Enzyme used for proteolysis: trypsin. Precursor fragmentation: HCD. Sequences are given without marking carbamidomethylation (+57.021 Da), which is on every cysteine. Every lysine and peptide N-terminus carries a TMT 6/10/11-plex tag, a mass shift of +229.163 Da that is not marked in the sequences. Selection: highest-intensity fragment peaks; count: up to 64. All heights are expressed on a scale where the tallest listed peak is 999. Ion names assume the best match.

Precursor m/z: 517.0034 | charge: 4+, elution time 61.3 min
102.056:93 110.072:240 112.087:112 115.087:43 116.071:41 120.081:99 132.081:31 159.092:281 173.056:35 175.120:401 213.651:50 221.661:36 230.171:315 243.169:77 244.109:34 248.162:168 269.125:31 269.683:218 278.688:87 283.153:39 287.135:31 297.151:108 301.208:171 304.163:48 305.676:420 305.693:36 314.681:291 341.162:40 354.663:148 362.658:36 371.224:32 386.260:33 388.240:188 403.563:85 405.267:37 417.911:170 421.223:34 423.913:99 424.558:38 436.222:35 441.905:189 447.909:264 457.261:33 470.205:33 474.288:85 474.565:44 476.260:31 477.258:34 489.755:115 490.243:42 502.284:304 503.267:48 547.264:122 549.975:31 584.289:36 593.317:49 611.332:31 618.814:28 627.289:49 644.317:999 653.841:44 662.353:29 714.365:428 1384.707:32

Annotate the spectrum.
y5 (644.32), b5 (714.37), y1 (175.12), tag ion (230.17), b3 (502.28), W immonium (159.09), b2 (388.24), b1 (301.21), y4 (547.26), R-17 immonium (112.09), E immonium (102.06), a3 (474.29), y5-17 (627.29), y2 (304.16), b10^3 (474.57), y3 (490.24), int PGW (341.16), b9^3 (436.22), int GW (244.11), int PGWE (470.21), y2-17 (287.14), b10-98^2 (662.35)

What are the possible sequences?
- ASNPDLRRS[+79.9663]DPGWER: almost certain

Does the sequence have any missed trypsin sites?
2, C-terminal to R7 and R8.

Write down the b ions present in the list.
b1, b2, b3, b5, b9 and b10.

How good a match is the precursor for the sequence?
Against the calculated m/z of 517.0008, the error is +5.0 ppm.

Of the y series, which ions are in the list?
y1, y2, y3, y4 and y5.